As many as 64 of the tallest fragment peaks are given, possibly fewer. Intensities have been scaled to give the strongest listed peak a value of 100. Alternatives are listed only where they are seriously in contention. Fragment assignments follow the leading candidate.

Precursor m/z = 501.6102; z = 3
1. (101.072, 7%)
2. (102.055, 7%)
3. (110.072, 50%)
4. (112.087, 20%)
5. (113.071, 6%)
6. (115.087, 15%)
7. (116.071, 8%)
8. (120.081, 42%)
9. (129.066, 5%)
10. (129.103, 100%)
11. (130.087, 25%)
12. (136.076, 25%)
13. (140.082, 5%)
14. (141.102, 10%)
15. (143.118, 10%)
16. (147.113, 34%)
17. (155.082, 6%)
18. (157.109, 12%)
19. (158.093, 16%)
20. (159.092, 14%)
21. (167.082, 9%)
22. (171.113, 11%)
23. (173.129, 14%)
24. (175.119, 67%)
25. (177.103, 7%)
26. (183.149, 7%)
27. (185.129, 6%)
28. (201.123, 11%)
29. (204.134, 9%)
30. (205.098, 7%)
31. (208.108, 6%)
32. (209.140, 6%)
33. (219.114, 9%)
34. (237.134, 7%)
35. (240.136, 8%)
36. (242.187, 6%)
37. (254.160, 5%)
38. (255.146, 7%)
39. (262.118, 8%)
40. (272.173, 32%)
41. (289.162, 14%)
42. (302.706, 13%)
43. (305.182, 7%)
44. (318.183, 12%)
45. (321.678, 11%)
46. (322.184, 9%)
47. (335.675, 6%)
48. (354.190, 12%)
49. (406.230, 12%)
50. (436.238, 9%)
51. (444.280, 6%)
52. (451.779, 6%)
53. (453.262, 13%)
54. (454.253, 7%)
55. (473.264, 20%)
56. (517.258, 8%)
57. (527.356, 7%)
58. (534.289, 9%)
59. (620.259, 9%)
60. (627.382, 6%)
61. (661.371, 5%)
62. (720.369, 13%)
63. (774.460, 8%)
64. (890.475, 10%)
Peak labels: 175.119 (y(1)), 289.162 (y(2)), 620.259 (y(5)), 527.356 (b(5)), 157.109 (y(1)-H2O), 158.093 (y(1)-NH3), 112.087 (imm(R-NH3))
ID: KTVVVVGTVTDDNR
Probability correct: 90%
Competing matches: n/a
Chemical formula: C63H111N19O23
Theoretical neutral mass: 1501.8100 Da
Bonds covered: 4 of 13
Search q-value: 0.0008
Protein: 60S ribosomal protein L18 (NCU03988, Q7RXJ4)
Residues: 76-89
Protein's organism: Neurospora crassa
Order taken from the database: K1-V5, V6-V9, T10-D12

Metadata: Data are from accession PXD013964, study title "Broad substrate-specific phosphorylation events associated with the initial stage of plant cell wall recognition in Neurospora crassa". Sample organism: Neurospora crassa. Sample details: strain: FGSC 2489; genotype: wild type; medium: Vogel's salts, pre-grown on 2% sucrose; treatment: glucomannodextrins; dose: 2 mM; time: 2 minute; extract: IMAC phosphopeptide enrichment. Digestion protease: trypsin. The instrument used was Q Exactive.